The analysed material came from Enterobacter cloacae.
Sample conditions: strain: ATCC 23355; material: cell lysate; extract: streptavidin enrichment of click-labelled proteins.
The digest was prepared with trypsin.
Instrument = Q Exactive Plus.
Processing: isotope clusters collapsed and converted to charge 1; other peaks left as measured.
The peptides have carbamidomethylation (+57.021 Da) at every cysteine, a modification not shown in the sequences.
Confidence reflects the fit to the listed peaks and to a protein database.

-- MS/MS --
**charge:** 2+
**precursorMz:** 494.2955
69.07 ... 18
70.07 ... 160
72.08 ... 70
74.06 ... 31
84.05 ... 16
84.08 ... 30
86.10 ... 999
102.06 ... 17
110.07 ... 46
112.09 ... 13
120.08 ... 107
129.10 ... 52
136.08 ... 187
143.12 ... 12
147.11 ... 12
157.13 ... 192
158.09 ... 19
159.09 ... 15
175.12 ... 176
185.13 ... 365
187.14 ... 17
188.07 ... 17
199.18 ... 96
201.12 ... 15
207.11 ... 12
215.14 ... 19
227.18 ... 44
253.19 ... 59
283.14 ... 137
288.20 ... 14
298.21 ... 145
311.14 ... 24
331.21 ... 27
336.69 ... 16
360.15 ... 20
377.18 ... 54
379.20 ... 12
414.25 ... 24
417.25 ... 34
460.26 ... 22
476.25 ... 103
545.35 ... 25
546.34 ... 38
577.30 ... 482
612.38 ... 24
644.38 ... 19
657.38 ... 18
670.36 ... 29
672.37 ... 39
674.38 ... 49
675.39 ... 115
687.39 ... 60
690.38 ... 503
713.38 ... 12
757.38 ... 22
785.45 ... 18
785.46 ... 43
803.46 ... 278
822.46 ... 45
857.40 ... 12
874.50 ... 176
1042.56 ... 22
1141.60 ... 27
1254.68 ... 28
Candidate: IAILTVSDR
How sure: secure, 99%
Modified residues: none
Theoretical neutral mass: 986.5760 Da
Error: +0.4 ppm
Protein's organism: Enterobacter cloacae
Annotation: 72.08 immonium V; 74.06 immonium T; 86.10 immonium L/I; 112.09 immonium R-NH3; 157.13 a2; 158.09 y1-NH3; 175.12 y1; 185.13 b2; 187.14 int. LT-CO; 199.18 int. IL-CO; 201.12 int. TV; 215.14 int. LT; 227.18 int. IL; 298.21 b3; 336.69 y6-H2O 2+; 360.15 y3-NH3; 377.18 y3; 476.25 y4; 577.30 y5; 672.37 y6-H2O; 690.38 y6; 785.45 y7-H2O; 803.46 y7; 874.50 y8